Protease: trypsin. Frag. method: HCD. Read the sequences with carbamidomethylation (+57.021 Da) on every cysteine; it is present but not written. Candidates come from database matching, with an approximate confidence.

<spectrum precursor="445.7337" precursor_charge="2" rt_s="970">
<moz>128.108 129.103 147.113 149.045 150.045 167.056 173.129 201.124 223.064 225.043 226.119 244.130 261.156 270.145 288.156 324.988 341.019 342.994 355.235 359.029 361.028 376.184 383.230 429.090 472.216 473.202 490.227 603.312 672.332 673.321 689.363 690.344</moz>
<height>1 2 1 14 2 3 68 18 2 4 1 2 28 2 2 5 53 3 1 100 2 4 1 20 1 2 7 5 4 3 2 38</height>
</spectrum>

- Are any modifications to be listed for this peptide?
  Yes; deamidation on N6.

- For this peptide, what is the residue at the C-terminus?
  K (lysine).

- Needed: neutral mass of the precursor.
  889.453 Da, where the mass equals 2 times (m/z − 1.00728).

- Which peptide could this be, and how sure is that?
  SLSLNN(deam)NK
Match probability: 0.95

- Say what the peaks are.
  173.129 = a2+, 690.344 = y6+, 261.156 = y2+, 201.124 = b2+, 490.227 = y4+, 603.312 = y5+, 376.184 = y3+, 672.332 = y6-H2O+, 673.321 = y6-NH3+, 288.156 = b3+, 129.103 = y1-H2O+, 270.145 = b3-H2O+, 244.130 = y2-NH3+, 473.202 = y4-NH3+, 383.230 = b4-H2O+, 472.216 = y4-H2O+, 147.113 = y1+

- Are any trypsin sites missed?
  Zero missed sites.

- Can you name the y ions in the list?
  y1, y2, y3, y4, y5 and y6.

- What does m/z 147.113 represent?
  m/z 147.113 is y1+: the last residue (K), charge 1+.